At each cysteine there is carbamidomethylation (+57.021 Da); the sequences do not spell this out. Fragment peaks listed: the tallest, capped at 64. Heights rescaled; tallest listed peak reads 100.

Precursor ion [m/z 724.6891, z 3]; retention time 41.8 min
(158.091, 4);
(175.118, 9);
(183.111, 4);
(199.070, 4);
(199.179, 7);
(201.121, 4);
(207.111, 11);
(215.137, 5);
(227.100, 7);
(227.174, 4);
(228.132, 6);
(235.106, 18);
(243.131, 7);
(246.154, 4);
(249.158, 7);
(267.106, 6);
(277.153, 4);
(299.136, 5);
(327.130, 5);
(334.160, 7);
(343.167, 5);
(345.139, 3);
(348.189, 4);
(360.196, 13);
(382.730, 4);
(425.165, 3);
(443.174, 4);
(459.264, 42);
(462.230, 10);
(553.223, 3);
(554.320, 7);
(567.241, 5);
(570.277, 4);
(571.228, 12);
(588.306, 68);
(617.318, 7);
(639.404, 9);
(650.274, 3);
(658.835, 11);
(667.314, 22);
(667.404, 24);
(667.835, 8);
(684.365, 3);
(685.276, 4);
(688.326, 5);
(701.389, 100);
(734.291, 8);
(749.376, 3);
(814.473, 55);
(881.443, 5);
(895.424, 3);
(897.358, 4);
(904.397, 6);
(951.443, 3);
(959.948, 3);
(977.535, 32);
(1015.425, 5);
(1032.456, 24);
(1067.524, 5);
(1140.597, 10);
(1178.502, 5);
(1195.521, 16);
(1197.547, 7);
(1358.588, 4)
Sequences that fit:
1. YALNPESEQYYIIEVNAR [99%]
Modifications: none; Chemical formula: C98H146N24O32; Theoretical neutral mass: 2171.0535 Da; Cleavages seen: 14 of 17; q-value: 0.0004; Source protein: Multifunctional protein CAD (CAD, P27708); Species: Homo sapiens
Fragment ions: 175.118 y1, 246.154 y2, 360.196 y3, 459.264 y4, 588.306 y5, 701.389 y6, 814.473 y7, 977.535 y8, 1140.597 y9, 235.106 b2, 348.189 b3, 462.230 b4, 688.326 b6, 904.397 b8, 1032.456 b9, 1195.521 b10, 1358.588 b11, 158.091 y1-17, 343.167 y3-17, 684.365 y6-17, 1015.425 b9-17, 1178.502 b10-17, 207.111 a2, 199.179 internal-II-28, 215.137 internal-IE-28, 227.100 internal-PE, 227.174 internal-II, 228.132 internal-LN, 243.131 internal-IE, 249.158 internal-YI-28, 277.153 internal-YI, 299.136 internal-YY-28, 327.130 internal-YY, 345.139 internal-SEQ, 443.174 internal-PESE, 571.228 internal-PESEQ, 734.291 internal-PESEQY

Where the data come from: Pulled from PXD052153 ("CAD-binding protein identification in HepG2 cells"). The sample derives from Homo sapiens. Sample conditions: strain: HepG2; material: cell lysate; genotype: stable expression of FLAG-tagged CAD; treatment: pull-down with bait FLAG-CAD; extract: anti-FLAG M2 affinity purification, on-bead tryptic digest. The enzyme used for digestion was trypsin. The instrument was Q Exactive, and the fragmentation method was HCD.